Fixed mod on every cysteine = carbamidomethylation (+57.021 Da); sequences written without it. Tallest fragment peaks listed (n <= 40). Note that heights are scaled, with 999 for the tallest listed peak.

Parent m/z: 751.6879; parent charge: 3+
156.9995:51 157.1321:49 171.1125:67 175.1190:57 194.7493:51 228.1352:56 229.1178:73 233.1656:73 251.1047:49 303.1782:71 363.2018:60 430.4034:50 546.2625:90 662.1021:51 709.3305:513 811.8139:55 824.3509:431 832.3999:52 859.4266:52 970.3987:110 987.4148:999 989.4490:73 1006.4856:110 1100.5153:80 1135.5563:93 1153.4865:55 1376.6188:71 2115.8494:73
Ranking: {"AVGYTGAGTVEFIYDYNEQR": "confident"}
Elemental formula: C101H145N25O34; Matched intensity: 79%; Backbone bonds with an ion: 11 of 19; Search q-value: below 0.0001; Source protein: Biotin carboxylase 1 (accC1, P49787); Residues: 265-284; Protein's organism: Bacillus subtilis; Measured neutral mass: 2252.042 Da; Residues whose order the peaks leave open: A1-V2, Y4-V10, N17-E18
Peak identities: y1+ +R (175.12), y2+ +Q (303.18), y4+ +NE (546.26), y5+ +Y (709.33), y6+ +D (824.35), y7+ +Y (987.41), y8+ +I (1100.52), y10+ +EF (1376.62), b2+ +AV (171.11), b3+ +G (228.14), b11+ (1006.49), y7-NH3+ (970.40), b10-H2O+ (859.43), b12-H2O+ (1135.56), internal VE (229.12)

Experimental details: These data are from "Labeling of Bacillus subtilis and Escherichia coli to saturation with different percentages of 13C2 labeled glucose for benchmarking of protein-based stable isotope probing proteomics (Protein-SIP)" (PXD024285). Organisms in this study: Escherichia coli and Bacillus subtilis subsp. subtilis 6051-HGW. Cell pellets lysed in SDS/DTT buffer at 95 °C, FASP tryptic digestion; 400-800 ng peptides on C18 precolumn and 50 cm PepMap C18 column, 140 min gradient, Q Exactive Plus, MS1 resolution 70,000, data-dependent MS/MS. The sample was digested using trypsin. Spectra were acquired by HCD fragmentation; the instrument was Q Exactive Plus.